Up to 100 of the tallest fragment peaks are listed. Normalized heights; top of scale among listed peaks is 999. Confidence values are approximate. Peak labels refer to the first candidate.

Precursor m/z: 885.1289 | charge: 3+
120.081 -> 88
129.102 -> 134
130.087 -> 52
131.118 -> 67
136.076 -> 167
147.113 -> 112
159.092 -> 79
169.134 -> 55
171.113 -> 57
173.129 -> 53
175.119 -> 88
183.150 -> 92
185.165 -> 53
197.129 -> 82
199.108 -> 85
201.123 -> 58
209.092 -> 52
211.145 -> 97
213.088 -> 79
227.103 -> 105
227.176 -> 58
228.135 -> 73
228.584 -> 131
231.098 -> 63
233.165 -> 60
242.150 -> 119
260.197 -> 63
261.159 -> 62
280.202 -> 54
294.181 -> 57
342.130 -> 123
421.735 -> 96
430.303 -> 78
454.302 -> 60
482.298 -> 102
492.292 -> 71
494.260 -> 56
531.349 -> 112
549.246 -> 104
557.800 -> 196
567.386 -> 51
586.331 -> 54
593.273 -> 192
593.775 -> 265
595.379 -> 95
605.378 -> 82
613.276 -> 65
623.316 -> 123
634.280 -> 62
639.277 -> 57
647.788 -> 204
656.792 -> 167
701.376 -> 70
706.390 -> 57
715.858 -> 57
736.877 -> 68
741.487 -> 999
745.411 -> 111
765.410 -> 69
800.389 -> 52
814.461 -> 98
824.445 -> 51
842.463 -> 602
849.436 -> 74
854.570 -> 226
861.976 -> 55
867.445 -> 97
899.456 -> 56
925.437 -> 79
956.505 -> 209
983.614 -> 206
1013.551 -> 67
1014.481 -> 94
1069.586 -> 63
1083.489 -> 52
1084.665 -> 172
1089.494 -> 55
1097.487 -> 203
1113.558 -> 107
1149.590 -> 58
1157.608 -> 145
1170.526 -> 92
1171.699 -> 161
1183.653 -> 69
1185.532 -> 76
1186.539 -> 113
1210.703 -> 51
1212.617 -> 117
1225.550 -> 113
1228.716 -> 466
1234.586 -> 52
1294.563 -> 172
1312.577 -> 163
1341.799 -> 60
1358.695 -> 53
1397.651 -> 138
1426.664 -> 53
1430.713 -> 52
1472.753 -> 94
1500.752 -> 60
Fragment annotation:
  129.102 y1-H2O
  130.087 y1-NH3
  147.113 y1
  242.150 b2
  260.197 y2
  430.303 y4
  482.298 internal-PLTGL
  492.292 b4
  531.349 y5
  549.246 b9²⁺
  595.379 internal-PLTGLL
  605.378 b5
  613.276 b10²⁺
  647.788 b11-H2O²⁺
  656.792 b11²⁺
  741.487 y7
  765.410 b6
  854.570 y8
  925.437 b7
  983.614 y9
  1084.665 y10
  1097.487 b9
  1171.699 y11
  1210.703 y12-H2O
  1225.550 b10
  1228.716 y12
  1294.563 b11-H2O
  1312.577 b11
  1341.799 y13
Peptide: LQIHLC[Carbamidomethyl]C[Carbamidomethyl]GDQSLGSTEIPLTGLLK
P(correct): 99%
Runners-up: none
Modified residues: carbamidomethylation on C6 and carbamidomethylation on C7
Formula: C114H193N31O37S2
Theoretical neutral mass: 2652.3615 Da
Bond coverage: 18 of 23
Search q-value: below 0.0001
Organism: Homo sapiens

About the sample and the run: This sample is of Homo sapiens origin. The sample: material: stress granule immunoprecipitate; genotype: FUS P525L; treatment: anti-GFP pull-down (GFP-G3BP1); stress: sodium arsenite 0.5 mM. Proteins were subjected to digestion with trypsin. Data were collected with HCD fragmentation on Orbitrap Exploris 480.